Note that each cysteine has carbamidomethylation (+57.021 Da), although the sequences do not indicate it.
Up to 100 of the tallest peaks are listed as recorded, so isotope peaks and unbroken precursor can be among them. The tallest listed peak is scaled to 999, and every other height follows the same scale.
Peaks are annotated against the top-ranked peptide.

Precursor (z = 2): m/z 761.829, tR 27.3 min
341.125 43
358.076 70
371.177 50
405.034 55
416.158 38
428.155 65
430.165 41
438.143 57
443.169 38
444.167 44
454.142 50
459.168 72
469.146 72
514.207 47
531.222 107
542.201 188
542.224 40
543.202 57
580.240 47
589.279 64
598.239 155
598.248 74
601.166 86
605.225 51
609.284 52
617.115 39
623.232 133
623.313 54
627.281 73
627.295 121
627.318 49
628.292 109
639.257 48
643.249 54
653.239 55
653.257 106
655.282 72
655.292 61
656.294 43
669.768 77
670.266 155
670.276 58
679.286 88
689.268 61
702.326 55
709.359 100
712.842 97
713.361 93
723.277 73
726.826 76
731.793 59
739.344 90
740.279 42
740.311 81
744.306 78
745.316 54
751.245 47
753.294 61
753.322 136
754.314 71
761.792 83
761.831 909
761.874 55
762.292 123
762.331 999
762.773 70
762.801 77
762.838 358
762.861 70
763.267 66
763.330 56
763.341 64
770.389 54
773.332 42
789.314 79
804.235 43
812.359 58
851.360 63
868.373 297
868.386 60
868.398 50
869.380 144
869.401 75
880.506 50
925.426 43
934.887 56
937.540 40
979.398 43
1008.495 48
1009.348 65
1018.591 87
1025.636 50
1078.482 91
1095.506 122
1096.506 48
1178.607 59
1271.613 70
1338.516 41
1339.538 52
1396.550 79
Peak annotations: 598.239 = y4 | 868.373 = y7 | 1095.506 = y9 | 1338.516 = y10 | 669.768 = y10++ | 428.155 = b3 | 542.201 = b4 | 655.282 = b5 | 925.426 = b8 | 653.257 = b10++ | 851.360 = y7-NH3 | 1078.482 = y9-NH3 | 514.207 = a4 | 712.842 = parent-H3PO4++ | 753.322 = parent-NH3++ | 761.831 = parent++ | 543.202 = b4 isotope | 762.331 = parent++ isotope | 762.838 = parent++ 2nd isotope | 869.380 = y7 isotope | 1096.506 = y9 isotope
Assignment: ALY(ph)NIGNVY(ph)HAK [fairly high, 85%] / ALY(ph)NLGNVY(ph)HAK [very low, 15%]
Chemical formula: C63H97N17O23P2; Intensity explained: 44%; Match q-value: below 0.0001; Order taken from the database: A1-L2, G6-V8, Y9-H10, A11-K12

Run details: The biological material was derived from Homo sapiens. Conditions of this sample: strain: HEK293T; material: cell lysate; extract: TiO2 phosphopeptide enrichment. Digestion protease: trypsin.